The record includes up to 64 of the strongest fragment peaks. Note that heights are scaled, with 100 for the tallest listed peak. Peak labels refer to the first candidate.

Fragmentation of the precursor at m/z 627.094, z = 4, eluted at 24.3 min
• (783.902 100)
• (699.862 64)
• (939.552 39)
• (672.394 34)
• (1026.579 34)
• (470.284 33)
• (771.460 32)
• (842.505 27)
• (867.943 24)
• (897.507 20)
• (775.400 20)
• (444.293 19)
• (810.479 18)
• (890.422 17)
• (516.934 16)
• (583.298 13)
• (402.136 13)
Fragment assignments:
672.394 y6
771.460 y7
842.505 y8
939.552 y9
470.284 y9^2
897.507 y17^2
583.298 b5
699.862 b12^2
783.902 b14^2
867.943 b16^2
775.400 b14-NH3^2
Best match: KPEVEEKKEEATPAPAVVETPVK
Conf.: 90%
Other candidates: none found
Elemental formula: C111H185N27O38 | Monoisotopic mass: 2504.3374 Da | Matched intensity: 78% | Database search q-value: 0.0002 | Neutral mass: 2504.347 Da

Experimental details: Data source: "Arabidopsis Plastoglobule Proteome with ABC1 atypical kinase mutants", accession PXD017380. The sample derives from Arabidopsis thaliana. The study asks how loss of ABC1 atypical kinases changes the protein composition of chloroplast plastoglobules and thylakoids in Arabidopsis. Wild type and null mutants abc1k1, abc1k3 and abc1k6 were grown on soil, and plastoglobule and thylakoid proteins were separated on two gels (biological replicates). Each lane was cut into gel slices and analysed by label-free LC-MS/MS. Sample conditions: strain: Col-0; time: 2.5 weeks growth; medium: soil, 16 hour photoperiod. Enzyme: trypsin. MS instrument: Q Exactive.